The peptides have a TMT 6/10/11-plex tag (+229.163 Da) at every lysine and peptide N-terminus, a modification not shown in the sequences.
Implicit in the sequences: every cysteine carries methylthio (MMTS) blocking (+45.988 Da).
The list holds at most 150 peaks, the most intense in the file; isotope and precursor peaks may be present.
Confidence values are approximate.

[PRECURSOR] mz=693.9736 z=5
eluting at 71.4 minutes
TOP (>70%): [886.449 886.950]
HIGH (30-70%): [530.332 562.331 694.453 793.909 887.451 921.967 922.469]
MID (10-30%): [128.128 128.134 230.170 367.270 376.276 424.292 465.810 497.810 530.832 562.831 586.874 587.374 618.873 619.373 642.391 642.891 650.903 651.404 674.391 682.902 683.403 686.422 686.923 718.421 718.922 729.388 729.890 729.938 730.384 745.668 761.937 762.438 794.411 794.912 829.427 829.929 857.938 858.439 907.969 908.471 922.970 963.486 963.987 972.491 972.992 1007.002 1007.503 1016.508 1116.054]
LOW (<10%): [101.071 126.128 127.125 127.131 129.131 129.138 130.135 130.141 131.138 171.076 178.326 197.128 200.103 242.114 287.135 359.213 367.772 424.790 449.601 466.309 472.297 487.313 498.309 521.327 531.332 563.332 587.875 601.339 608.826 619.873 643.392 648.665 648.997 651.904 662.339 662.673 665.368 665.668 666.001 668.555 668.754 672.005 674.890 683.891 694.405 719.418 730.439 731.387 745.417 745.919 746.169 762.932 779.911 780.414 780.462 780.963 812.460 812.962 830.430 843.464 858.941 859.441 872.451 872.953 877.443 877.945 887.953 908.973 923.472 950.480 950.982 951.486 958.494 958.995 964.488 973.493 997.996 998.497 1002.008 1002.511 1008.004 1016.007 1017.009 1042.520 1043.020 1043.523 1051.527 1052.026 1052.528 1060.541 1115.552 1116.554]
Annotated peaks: 101.071 = imm(Q); 126.128 = reporter; 127.125 = reporter; 127.131 = reporter; 128.128 = reporter; 128.134 = reporter; 129.131 = reporter; 129.138 = reporter; 130.135 = reporter; 130.141 = reporter; 131.138 = reporter; 200.103 = AQ internal; 230.170 = tag ion; 287.135 = SAQ internal; 359.213 = b1; 367.270 = y2^2; 367.772 = y2^2 M+1; 376.276 = y1; 424.292 = y3^2; 424.790 = y3^2 M+1; 465.810 = y4-CH4SO^2; 466.309 = y4-CH4SO^2 M+1; 472.297 = b2; 497.810 = y4^2; 498.309 = y4^2 M+1; 530.332 = y5-CH4SO^2; 530.832 = y5-CH4SO^2 M+1; 531.332 = y5-CH4SO^2 M+2; 562.331 = y5^2; 562.831 = y5^2 M+1; 563.332 = y5^2 M+2; 586.874 = y6-CH4SO^2; 587.374 = y6-CH4SO^2 M+1; 587.875 = y6-CH4SO^2 M+2; 601.339 = b3; 618.873 = y6^2; 619.373 = y6^2 M+1; 619.873 = y6^2 M+2; 650.903 = y7-CH4SO^2; 651.404 = y7-CH4SO^2 M+1; 651.904 = y7-CH4SO^2 M+2; 674.391 = y7-NH3^2; 674.890 = y7-NH3^2 M+1; 682.902 = y7^2; 683.403 = y7^2 M+1; 686.422 = y8-CH4SO^2; 686.923 = y8-CH4SO^2 M+1; 718.421 = y8^2; 718.922 = y8^2 M+1; 719.418 = y8^2 M+2; 729.388 = b10^2; 729.890 = b10^2 M+1; 729.938 = y9-CH4SO^2; 730.384 = b4; 730.439 = y9-CH4SO^2 M+1; 731.387 = b4 M+1; 761.937 = y9^2; 762.438 = y9^2 M+1; 762.932 = y9^2 M+2; 780.462 = y10-CH4SO^2; 780.963 = y10-CH4SO^2 M+1; 793.909 = b11^2; 794.411 = b11^2 M+1; 794.912 = b11^2 M+2; 812.460 = y10^2; 812.962 = y10^2 M+1; 829.427 = b12^2; 829.929 = b12^2 M+1; 830.430 = b12^2 M+2; 843.464 = b5; 857.938 = b13^2; 858.439 = b13^2 M+1; 858.941 = b13^2 M+2; 859.441 = b13^2 M+3; 877.443 = b14-H2O^2; 877.945 = b14-H2O^2 M+1; 886.449 = b14^2; 886.950 = b14^2 M+1; 887.451 = b14^2 M+2; 887.953 = b14^2 M+3; 921.967 = b15^2; 922.469 = b15^2 M+1; 922.970 = b15^2 M+2; 923.472 = b15^2 M+3; 963.486 = b16-H2O^2; 963.987 = b16-NH3^2; 964.488 = b16-NH3^2 M+1; 972.491 = b16^2; 972.992 = b16^2 M+1; 973.493 = b16^2 M+2; 1007.002 = b17-H2O^2; 1007.503 = b17-NH3^2; 1008.004 = b17-NH3^2 M+1; 1016.007 = b17^2; 1016.508 = b17^2 M+1; 1017.009 = b17^2 M+2; 1042.520 = b18-H2O^2; 1043.020 = b18-H2O^2 M+1; 1043.523 = b18-H2O^2 M+2; 1051.527 = b18^2; 1052.026 = b18^2 M+1; 1052.528 = b18^2 M+2; 1115.552 = b19^2
ID: ELEEISERLEEAGGATSAQIEM(+15.99)NKK
Confidence in the match: near certain, 99%
Formula: C138[13C]12H252N35[15N]3O52S
Intensity explained: 81%
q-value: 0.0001
Precursor neutral mass: 3464.832 Da

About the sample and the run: The sample analysed here came from Mus musculus. Sample conditions: strain: C57BL/6J; material: quadriceps muscle; extract: TiO2 phosphopeptide enrichment (acetyl-lysine flow-through); sex: male; mixed groups: young, aged, aged + Corylin, pooled reference. Digested with trypsin. The spectra were recorded on Orbitrap Fusion Lumos.